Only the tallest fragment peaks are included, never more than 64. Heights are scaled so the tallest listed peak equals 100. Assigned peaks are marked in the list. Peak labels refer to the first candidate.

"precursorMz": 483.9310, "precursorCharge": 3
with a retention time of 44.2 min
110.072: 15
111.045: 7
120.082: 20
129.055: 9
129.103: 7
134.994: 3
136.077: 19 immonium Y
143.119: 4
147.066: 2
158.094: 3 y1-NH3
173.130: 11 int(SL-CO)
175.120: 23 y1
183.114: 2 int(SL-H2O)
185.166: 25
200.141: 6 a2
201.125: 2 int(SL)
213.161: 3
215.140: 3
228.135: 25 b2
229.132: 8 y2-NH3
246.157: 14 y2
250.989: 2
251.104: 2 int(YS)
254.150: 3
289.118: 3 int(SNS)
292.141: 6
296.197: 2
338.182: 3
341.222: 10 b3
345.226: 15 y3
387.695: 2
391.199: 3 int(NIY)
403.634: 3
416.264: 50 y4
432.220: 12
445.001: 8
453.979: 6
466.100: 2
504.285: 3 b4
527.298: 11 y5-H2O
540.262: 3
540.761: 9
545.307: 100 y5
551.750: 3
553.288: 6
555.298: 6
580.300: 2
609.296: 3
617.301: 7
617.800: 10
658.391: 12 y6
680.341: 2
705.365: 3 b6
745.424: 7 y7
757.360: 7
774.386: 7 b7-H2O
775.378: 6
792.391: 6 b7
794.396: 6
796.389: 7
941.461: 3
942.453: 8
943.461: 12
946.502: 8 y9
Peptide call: INIYSNSLEAVAR
Assignment confidence: 99%
Modified residues: none | Monoisotopic mass: 1448.7623 Da | Explained intensity: 59% | Bond coverage: 10 of 12 | Protein match: Phospholipid-transporting ATPase IG (ATP11C, Q8NB49) | Protein positions: 228-240

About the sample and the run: Sample organism: Homo sapiens. Protease used: trypsin. Fragmentation method: HCD.